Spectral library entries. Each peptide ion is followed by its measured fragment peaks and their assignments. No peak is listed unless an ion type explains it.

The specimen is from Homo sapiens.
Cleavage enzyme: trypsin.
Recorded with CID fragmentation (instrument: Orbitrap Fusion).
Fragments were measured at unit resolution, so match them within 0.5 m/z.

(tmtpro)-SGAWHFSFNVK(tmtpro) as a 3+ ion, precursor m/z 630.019
422.31	638 <b5++>
451.34	999 <y1>
452.41	197 <y1 M+1>
496.04	376 <b6++>
539.48	323 <b7++>
550.39	302 <y2>
603.92	625 <b8-H2O++>
624.04	662 <p-H2O+++>
664.40	404 <y3>
670.14	960 <b9++>
719.50	658 <b10++>
843.34	228 <b5>
898.61	279 <y5>
Est. probability: 0.98